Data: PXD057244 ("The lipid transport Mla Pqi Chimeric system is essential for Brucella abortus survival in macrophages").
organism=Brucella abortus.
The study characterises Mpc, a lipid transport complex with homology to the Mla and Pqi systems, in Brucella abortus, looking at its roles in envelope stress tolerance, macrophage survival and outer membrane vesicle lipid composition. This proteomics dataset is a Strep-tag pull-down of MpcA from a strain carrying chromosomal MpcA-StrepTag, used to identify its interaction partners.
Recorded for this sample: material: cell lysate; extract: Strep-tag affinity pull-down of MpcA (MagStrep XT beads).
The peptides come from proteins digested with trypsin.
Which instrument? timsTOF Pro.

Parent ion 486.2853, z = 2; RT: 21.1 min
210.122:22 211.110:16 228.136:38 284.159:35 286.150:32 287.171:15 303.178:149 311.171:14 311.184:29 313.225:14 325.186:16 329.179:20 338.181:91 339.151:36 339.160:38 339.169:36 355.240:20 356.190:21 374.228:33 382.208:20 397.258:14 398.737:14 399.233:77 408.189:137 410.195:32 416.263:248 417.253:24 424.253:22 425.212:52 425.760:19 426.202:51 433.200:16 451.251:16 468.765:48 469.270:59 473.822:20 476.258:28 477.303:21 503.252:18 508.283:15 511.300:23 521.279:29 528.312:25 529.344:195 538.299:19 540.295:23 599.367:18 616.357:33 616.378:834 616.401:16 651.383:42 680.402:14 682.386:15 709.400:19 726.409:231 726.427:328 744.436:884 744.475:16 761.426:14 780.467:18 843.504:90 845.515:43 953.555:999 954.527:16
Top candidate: QVQSILQR
Certainty: 99%
Modified residues: none
Formula: C41H74N14O13
Share of listed intensity explained: 58%
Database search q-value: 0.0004
Species: Brucella abortus
Precursor neutral mass: 970.556 Da
Residues the ladder does not order: Q7-R8
Annotation:
744.44 → y6
616.38 → y5
726.43 → y6-H2O
416.26 → y3
529.34 → y4
303.18 → y2
338.18 → b3-H2O
843.50 → y7
399.23 → y3-NH3
425.21 → b4-H2O
426.20 → b4-NH3
651.38 → b6-H2O
228.14 → b2
339.17 → b3-NH3
286.15 → y2-NH3
210.12 → b2-H2O
356.19 → b3
538.30 → b5-H2O
211.11 → b2-NH3